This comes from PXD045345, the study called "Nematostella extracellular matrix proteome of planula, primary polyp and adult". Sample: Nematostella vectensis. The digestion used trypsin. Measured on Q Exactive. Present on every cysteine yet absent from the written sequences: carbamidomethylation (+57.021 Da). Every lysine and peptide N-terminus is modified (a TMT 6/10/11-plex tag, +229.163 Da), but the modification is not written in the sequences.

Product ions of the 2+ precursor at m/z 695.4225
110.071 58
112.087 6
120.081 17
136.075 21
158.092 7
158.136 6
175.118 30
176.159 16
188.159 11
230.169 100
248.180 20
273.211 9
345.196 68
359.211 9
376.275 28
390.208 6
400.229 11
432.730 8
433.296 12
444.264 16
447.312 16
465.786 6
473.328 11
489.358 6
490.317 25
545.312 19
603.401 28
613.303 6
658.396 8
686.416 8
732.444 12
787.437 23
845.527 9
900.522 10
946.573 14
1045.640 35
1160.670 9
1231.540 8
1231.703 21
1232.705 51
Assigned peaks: y1 +K = 376.275, y2 +G = 433.296, y3 +G = 490.317, y4 +L = 603.401, y5 +E = 732.444, y6 +L = 845.527, y7 +T = 946.573, y8 +V = 1045.640, b1 +N(+0.98) = 345.196, b2 +V = 444.264, b3 +T = 545.312, b4 +L = 658.396, b5 +E = 787.437, b6 +L = 900.522, precursor-H2O(2+) = 686.416, intact tag = 230.169
Best hit: N(+0.98)VTLELGGK, 99%
Mods: deamidation on N1; Formula: C56[13C]8H110N12[15N]2O19; Intensity explained: 53%; Bond coverage: 8 of 8; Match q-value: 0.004; From protein: Aldehyde dehydrogenase domain-containing protein (NEMVEDRAFT_v1g179476, A7RLS5); Position in protein: 287-295; Species: Nematostella vectensis; Measured neutral mass: 1388.830 Da; Stretches of unproven order: none